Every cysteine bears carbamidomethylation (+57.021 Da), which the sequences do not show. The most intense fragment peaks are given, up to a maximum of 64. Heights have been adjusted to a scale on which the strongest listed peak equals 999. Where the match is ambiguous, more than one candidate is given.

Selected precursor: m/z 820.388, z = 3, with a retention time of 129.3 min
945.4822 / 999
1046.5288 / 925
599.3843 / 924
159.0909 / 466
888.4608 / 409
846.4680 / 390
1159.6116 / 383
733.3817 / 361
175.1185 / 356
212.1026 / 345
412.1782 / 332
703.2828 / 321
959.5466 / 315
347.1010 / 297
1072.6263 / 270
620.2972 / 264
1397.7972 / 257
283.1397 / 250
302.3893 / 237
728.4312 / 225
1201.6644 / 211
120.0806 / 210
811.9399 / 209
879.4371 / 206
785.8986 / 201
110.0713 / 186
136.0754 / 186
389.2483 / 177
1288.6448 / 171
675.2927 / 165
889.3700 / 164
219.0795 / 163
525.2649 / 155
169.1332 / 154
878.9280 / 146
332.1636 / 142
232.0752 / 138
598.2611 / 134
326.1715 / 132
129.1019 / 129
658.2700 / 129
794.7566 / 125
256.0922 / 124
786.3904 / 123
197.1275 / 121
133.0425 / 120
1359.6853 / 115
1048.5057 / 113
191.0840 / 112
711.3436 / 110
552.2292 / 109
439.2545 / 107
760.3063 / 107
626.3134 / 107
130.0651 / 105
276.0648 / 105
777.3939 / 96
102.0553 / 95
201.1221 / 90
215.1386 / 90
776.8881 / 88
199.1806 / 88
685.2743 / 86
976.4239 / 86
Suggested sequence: ACDLGWWPNAELTGCEPITIR
Match confidence: 0.99
Mods: only the fixed ones
Molecular formula: C108H163N29O33S2
Calculated monoisotopic mass: 2458.1410 Da
Explained intensity: 63%
Bonds covered: 14 of 20
Protein's organism: Mus musculus
Precursor neutral mass: 2458.142 Da
Peak labels:
ion	m/z
y1 +R	175.1185
y3 +TI	389.2483
y5 +PI	599.3843
y6 +E	728.4312
y7 +C	888.4608
y8 +G	945.4822
y9 +T	1046.5288
y10 +L	1159.6116
y11 +E	1288.6448
y12 +A	1359.6853
y14++ +PN	785.8986
y15++ +W	878.9280
b2 +AC	232.0752
b3 +D	347.1010
b6 +LGW	703.2828
b7 +W	889.3700
y14-H2O++	776.8881
y14-NH3++	777.3939
y18-NH3++	1048.5057
b6-H2O	685.2743
a6	675.2927
int(LT-H2O)	197.1275
int(PN)	212.1026
int(LT)	215.1386
int(CD)	276.0648
int(PNA)	283.1397
int(PNAE)	412.1782
int(PNAEL)	525.2649
int(PNAELT)	626.3134
imm. E	102.0553
imm. C(cam)	133.0425
imm. W	159.0909
y14++ iso1	786.3904
y15++ iso1	879.4371
Another precursor seems to contribute: QDPVELLLLSTQER, charge 2, m/z 820.95; its peaks: y5 620.2972, y6 733.3817, y7 846.4680, y8 959.5466, y9 1072.6263, y10 1201.6644, y12 1397.7972

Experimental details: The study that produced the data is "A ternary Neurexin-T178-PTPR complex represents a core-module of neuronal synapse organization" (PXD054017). The study's record names Mus musculus and Rattus norvegicus. The sample: material: brain membrane fraction; treatment: none (input membranes); method: Q Exactive HF-X, HCD top25. Digestion: trypsin. Fragmentation technique: HCD.